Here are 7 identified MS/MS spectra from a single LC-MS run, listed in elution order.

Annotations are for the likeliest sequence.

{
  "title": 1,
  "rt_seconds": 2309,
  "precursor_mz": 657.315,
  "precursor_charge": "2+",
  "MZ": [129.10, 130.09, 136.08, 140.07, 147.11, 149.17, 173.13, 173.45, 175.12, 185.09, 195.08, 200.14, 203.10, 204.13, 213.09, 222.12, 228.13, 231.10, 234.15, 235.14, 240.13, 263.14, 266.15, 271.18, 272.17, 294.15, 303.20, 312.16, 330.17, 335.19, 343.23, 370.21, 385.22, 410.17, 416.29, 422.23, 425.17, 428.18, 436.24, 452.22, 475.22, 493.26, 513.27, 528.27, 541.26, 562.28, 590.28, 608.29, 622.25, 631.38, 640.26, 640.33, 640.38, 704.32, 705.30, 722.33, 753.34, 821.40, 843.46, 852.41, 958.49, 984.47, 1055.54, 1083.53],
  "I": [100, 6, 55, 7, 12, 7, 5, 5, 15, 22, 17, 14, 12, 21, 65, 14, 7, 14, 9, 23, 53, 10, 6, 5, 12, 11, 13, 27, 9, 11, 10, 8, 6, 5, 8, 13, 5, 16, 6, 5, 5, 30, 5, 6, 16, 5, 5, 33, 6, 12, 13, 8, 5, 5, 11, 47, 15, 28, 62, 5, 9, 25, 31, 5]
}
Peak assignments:
147.11 y1 +K
234.15 y2 +S
335.19 y3 +T
436.24 y4 +T
493.26 y5 +G
608.29 y6 +D
722.33 y7 +N
821.40 y8 +V
984.47 y9 +Y
1083.53 y10 +V
231.10 b2 +ET
330.17 b3 +V
129.10 y1-H2O
130.09 y1-NH3
590.28 y6-H2O
704.32 y7-H2O
705.30 y7-NH3
213.09 b2-H2O
312.16 b3-H2O
475.22 b4-H2O
203.10 a2
136.08 imm Y
ID: ETVYVNDGTTSK
Probability: 99%
Also possible: none in contention
Source protein: MORN repeat protein (HMPREF0397_0957, D5RCM2)
Neutral mass: 1312.615 Da
Further peaks fit a co-eluting peptide: EKPDPDSQIVGK (2+, m/z 656.84): y2 204.13, y3 303.20, y4 416.29, y6 631.38, y8 843.46, y9 958.49, y10 1055.54

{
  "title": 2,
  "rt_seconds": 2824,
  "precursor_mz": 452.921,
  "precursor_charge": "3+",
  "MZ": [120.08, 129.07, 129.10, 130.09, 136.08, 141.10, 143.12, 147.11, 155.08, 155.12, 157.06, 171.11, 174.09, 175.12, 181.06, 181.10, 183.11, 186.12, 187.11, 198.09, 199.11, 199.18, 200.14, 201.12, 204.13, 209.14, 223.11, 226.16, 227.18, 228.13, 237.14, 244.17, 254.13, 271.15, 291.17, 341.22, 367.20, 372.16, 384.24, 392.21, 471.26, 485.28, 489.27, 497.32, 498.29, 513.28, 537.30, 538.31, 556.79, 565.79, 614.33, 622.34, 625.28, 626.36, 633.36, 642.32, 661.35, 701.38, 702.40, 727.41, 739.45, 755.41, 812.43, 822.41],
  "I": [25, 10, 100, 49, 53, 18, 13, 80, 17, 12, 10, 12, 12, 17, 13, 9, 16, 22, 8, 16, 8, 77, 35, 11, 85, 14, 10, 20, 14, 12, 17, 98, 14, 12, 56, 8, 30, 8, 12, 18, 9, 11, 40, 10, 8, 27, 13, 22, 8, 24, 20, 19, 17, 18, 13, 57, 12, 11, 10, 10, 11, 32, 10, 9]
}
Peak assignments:
147.11 y1 +K
204.13 y2 +G
291.17 y3 +S
392.21 y4 +T
489.27 y5 +P
565.79 y10++
622.34 y11++ +I
227.18 b2 +LI
341.22 b3 +N
497.32 b4 +R
739.45 b6 +LE
129.10 y1-H2O
130.09 y1-NH3
186.12 y2-H2O
187.11 y2-NH3
471.26 y5-H2O
556.79 y10-H2O++
199.18 a2
384.24 int(INR)
513.28 int(NRLE)
ID: LINRLEEPTSGK
Probability: 99%
Also possible: none in contention
Source protein: Methionine import ATP-binding protein MetN (metN, Q8RFN2)
Neutral mass: 1355.741 Da

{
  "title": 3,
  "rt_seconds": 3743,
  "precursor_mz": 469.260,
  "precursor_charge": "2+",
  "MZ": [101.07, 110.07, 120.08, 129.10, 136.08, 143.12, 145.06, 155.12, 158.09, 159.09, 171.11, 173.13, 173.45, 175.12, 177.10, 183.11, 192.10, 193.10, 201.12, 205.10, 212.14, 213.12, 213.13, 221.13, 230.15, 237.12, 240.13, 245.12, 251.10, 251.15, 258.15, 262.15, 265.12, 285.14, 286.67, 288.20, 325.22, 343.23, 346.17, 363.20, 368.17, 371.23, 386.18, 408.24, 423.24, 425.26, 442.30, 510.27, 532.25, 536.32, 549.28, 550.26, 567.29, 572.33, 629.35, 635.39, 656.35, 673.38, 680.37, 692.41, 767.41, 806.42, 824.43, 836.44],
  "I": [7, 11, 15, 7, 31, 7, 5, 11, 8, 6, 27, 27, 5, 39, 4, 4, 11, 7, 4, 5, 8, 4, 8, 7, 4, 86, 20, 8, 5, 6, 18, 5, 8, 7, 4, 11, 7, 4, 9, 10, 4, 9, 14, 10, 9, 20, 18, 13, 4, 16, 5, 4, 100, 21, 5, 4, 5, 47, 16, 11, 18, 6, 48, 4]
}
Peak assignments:
175.12 y1 +R
262.15 y2 +S
363.20 y3 +T
510.27 y4 +F
567.29 y5 +G
680.37 y6 +I
767.41 y7 +S
824.43 y8 +G
171.11 b2 +LG
258.15 b3 +S
371.23 b4 +I
158.09 y1-NH3
245.12 y2-NH3
346.17 y3-NH3
549.28 y5-H2O
550.26 y5-NH3
806.42 y8-H2O
240.13 b3-H2O
143.12 a2
230.15 a3
343.23 a4
145.06 int(GS)
173.13 int(SI-CO)
177.10 int(GF-CO)
183.11 int(SI-H2O)
201.12 int(SI)
205.10 int(GF)
120.08 imm F
ID: LGSIGFTSR
Probability: 99%
Also possible: none in contention
Source protein: Rhodanese-like protein (HMPREF0397_1546, D5REB1)
Neutral mass: 936.505 Da
Further peaks fit a co-eluting peptide: TYTFHLR (2+, m/z 469.25): b2 265.12, y2 288.20, y3 425.26, y4 572.33, y5 673.38, y6 836.44

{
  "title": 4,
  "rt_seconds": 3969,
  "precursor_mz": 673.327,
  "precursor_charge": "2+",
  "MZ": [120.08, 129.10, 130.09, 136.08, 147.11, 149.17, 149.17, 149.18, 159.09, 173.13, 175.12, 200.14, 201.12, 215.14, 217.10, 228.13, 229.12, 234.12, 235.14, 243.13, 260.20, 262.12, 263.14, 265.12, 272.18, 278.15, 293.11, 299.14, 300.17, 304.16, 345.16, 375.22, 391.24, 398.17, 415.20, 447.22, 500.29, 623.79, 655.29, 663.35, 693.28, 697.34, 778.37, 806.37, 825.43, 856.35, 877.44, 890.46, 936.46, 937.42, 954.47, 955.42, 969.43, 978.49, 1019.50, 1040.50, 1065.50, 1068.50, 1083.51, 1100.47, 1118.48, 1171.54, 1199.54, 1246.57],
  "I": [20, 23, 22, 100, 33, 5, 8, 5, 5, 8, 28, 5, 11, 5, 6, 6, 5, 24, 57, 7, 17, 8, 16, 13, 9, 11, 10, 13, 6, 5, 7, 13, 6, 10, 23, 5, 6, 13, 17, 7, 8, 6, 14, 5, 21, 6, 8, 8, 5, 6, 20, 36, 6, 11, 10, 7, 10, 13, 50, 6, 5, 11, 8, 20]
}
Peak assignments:
147.11 y1 +K
278.15 y2 +M
391.24 y3 +L
825.43 y6 +YRD
954.47 y7 +E
1083.51 y8 +E
1246.57 y9 +Y
623.79 y9++
263.14 b2 +VY
955.42 b7
1068.50 b8 +L
1199.54 b9 +M
129.10 y1-H2O
130.09 y1-NH3
936.46 y7-H2O
1065.50 y8-H2O
235.14 a2
1040.50 a8
1171.54 a9
201.12 int(DL-CO)
229.12 int(DL)
265.12 int(YE-CO)
293.11 int(YE)
136.08 imm Y
ID: VYEEYRDLMK
Probability: 99%
Also possible: none in contention
Source protein: Uncharacterized protein (HMPREF0397_0309, D5RAS4)
Neutral mass: 1344.639 Da

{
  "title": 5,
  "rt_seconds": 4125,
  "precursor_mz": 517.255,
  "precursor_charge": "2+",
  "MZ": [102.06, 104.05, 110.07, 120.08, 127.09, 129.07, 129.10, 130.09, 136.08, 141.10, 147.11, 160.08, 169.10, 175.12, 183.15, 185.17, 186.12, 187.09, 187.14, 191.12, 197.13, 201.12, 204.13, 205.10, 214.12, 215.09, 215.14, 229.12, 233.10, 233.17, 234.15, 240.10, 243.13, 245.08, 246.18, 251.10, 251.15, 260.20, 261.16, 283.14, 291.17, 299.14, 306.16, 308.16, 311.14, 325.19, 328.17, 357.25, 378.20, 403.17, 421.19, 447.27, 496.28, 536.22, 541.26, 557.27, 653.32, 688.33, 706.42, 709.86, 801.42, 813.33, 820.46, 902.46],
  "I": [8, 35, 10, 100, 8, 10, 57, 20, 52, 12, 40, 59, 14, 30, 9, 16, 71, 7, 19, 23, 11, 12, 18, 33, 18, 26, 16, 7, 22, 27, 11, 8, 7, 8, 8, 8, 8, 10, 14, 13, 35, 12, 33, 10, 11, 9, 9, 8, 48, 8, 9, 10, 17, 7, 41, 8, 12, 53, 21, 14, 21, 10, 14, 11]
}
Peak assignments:
147.11 y1 +K
204.13 y2 +G
291.17 y3 +S
378.20 y4 +S
541.26 y5 +Y
688.33 y6 +F
801.42 y7 +I
902.46 y8 +T
233.10 b2 +MT
129.10 y1-H2O
130.09 y1-NH3
186.12 y2-H2O
215.09 b2-H2O
328.17 b3-H2O
205.10 a2
187.14 int(TI-CO)
197.13 int(TI-H2O)
215.14 int(TI)
233.17 int(IF-CO)
251.10 int(YS)
261.16 int(IF)
283.14 int(FY-CO)
311.14 int(FY)
104.05 imm M
120.08 imm F
136.08 imm Y
ID: MTIFYSSGK
Probability: 99%
Also possible: none in contention
Source protein: MORN repeat protein (HMPREF0397_0398, D5RB13)
Neutral mass: 1032.495 Da

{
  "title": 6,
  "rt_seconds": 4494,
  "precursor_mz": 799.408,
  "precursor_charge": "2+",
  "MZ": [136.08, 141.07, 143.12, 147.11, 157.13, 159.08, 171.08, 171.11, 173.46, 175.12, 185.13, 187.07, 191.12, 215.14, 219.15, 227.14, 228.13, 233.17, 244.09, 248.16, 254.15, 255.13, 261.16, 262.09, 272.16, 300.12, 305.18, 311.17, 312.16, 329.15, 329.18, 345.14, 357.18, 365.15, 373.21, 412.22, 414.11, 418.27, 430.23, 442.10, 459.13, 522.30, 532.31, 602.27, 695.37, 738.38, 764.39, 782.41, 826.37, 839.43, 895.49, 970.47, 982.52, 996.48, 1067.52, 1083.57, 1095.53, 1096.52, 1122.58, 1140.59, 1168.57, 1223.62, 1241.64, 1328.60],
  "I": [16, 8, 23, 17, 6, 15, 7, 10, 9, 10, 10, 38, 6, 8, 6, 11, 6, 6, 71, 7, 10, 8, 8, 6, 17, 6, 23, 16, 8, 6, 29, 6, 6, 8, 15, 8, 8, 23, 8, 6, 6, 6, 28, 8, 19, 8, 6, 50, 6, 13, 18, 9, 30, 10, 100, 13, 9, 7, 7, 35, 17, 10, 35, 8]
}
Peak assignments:
147.11 y1 +K
248.16 y2 +T
305.18 y3 +G
418.27 y4 +L
532.31 y5 +N
695.37 y6 +Y
782.41 y7 +S
895.49 y8 +I
982.52 y9 +S
1083.57 y10 +T
1140.59 y11 +G
1241.64 y12 +T
187.07 b2 +GE
244.09 b3 +G
357.18 b4 +L
764.39 y7-H2O
1122.58 y11-H2O
1223.62 y12-H2O
159.08 a2
329.18 a4
143.12 int(GL-CO)
171.11 int(GL)
215.14 int(LT)
228.13 int(NL)
254.15 int(GLT-H2O)
272.16 int(GLT)
365.15 int(SYN)
373.21 int(LTGT)
136.08 imm Y
ID: GEGLTGTSISYNLGTK
Probability: 99%
Also possible: none in contention
Source protein: Organic solvent tolerance-like N-terminal domain-containing protein (HMPREF0397_0632, D5RBP7)
Neutral mass: 1596.801 Da

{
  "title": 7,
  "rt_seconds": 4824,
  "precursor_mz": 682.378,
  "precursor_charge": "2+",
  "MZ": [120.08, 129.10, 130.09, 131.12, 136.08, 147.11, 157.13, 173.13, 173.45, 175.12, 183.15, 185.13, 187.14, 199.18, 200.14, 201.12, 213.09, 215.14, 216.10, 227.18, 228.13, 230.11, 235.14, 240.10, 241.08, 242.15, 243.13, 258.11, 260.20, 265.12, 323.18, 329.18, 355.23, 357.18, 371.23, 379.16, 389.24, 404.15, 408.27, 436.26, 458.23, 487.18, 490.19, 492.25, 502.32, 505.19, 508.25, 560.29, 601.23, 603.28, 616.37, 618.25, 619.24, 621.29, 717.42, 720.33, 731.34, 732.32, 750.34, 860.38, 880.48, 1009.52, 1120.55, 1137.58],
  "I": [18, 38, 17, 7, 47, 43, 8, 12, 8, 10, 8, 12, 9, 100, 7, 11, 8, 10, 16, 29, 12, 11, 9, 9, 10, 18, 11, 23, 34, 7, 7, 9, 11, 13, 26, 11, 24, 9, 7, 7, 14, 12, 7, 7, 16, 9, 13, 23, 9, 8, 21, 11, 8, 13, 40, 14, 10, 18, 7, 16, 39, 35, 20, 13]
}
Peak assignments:
147.11 y1 +K
260.20 y2 +I
389.24 y3 +E
502.32 y4 +I
616.37 y5 +N
717.42 y6 +T
880.48 y7 +Y
1009.52 y8 +E
1137.58 y9 +Q
227.18 b2 +LL
355.23 b3 +Q
129.10 y1-H2O
130.09 y1-NH3
371.23 y3-H2O
1120.55 y9-NH3
560.29 y9-H2O++
199.18 a2
200.14 int(NI-CO)
215.14 int(IE-CO)
216.10 int(TN)
228.13 int(NI)
230.11 int(QE-CO)
240.10 int(QE-H2O)
242.15 int(LQ)
243.13 int(IE)
258.11 int(QE)
265.12 int(YT)
329.18 int(TNI)
357.18 int(NIE)
379.16 int(YTN)
458.23 int(TNIE)
492.25 int(YTNI)
136.08 imm Y
ID: LLQEYTNIEIK
Probability: 99%
Also possible: none in contention
Source protein: DNA polymerase III PolC-type (polC, D5RFY0)
Neutral mass: 1362.741 Da

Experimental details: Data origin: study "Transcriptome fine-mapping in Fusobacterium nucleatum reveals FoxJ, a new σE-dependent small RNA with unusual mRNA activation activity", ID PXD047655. Sample origin: Fusobacterium nucleatum subsp. nucleatum ATCC 23726. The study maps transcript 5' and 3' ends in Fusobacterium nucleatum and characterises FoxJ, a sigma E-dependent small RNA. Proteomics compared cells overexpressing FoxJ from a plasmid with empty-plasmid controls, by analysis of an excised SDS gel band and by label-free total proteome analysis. Sample details: strain: ATCC 23726; material: cells; genome: NZ_CP028109.1. Proteins were digested with trypsin. These are HCD spectra acquired on Orbitrap Fusion.